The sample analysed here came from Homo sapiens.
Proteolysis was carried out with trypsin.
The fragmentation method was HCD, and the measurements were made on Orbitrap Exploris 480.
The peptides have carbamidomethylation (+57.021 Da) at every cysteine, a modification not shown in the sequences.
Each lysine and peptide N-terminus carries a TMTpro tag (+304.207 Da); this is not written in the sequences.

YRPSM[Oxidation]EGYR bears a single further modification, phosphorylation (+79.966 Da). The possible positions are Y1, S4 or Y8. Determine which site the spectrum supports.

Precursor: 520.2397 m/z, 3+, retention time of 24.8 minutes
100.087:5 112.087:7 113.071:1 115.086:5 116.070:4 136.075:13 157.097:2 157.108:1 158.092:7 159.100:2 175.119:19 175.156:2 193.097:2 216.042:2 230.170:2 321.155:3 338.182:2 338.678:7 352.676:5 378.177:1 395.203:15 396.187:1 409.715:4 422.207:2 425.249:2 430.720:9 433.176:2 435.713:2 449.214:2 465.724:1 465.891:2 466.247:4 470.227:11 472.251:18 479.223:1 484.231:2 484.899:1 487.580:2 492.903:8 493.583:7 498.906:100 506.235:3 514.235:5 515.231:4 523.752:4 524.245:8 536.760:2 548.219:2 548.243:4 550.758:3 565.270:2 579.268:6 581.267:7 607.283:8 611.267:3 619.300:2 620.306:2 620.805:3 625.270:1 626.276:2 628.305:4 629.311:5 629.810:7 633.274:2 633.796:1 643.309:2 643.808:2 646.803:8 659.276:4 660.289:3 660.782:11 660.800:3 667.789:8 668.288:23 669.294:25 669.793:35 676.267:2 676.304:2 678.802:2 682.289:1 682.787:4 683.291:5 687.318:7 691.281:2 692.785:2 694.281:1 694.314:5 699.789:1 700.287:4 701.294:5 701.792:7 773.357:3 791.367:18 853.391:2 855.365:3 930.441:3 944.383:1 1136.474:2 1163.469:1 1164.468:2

There is a fit between b2^2 at 352.676, b1 at 548.243 and y7 at 855.365 and Y1, and none between b2^2 at 352.676, b1 at 548.243 and y7 at 855.365 and S4. Localization to Y1 is in line with b2^2 at 352.676, y3 at 395.203 and y4 at 524.245; localization to Y8 is not. The residue carrying it is Y1: Y[Phospho]RPSM[Oxidation]EGYR.

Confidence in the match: 98%
What each peak is: {"175.119": "y1", "338.182": "y2", "395.203": "y3", "524.245": "y4", "855.365": "y7", "506.235": "y8^2", "548.243": "b1", "352.676": "b2^2", "611.267": "b7^2", "157.108": "y1-H2O", "158.092": "y1-NH3", "321.155": "y2-NH3", "378.177": "y3-NH3", "607.283": "y5-CH4SO", "694.314": "y6-CH4SO", "791.367": "y7-CH4SO", "687.318": "b2-NH3", "435.713": "b4-H2O^2", "487.580": "p-H3PO4^3", "498.906": "p-CH4SO^3", "514.235": "p-H2O^3", "112.087": "immonium R-NH3", "136.075": "immonium Y", "216.042": "immonium Y(ph)"}